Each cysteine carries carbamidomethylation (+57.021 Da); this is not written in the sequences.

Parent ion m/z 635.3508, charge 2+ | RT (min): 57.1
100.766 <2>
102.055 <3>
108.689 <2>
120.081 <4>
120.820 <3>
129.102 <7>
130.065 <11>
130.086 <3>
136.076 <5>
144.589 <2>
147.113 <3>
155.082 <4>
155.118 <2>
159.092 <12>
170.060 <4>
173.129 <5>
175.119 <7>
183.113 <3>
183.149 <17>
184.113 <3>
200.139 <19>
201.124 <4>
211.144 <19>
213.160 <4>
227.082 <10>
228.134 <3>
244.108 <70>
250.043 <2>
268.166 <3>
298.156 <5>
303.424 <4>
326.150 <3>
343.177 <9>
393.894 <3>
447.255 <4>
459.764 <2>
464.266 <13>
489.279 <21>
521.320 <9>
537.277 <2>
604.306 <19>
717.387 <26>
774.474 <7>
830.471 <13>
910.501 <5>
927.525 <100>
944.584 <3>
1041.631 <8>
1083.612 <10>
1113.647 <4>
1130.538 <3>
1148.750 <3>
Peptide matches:
1) WGVPLIDGGTVR, 0.99
PTMs: none; Formula: C58H92N16O16; Error: -0.5 ppm; Matched intensity: 69%; Backbone bonds with an ion: 8 of 11; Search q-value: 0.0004; From protein: Probable enoyl-CoA hydratase EchA5 (Enoyl hydrase) (Unsaturated acyl-CoA hydratase) (Crotonase) (echA5, I6Y4E8); Neutral mass: 1268.687 Da
Peaks accounted for: 159.092 [imm W] | 173.129 [TV-CO internal] | 175.119 [y1] | 183.113 [TV-H2O internal] | 183.149 [PL-CO internal] | 201.124 [TV internal] | 211.144 [PL internal] | 244.108 [b2] | 343.177 [b3] | 464.266 [y9²⁺] | 489.279 [y5] | 604.306 [y6] | 717.387 [y7] | 830.471 [y8] | 910.501 [y9-NH3] | 927.525 [y9] | 1083.612 [y11]

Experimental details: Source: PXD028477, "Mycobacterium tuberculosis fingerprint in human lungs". The study's record names Homo sapiens and Mycobacterium tuberculosis H37Rv. The sample: material: exhaled breath condensate; extract: total protein, trypsin digest. Digestion: trypsin. These spectra were measured on Q Exactive HF-X.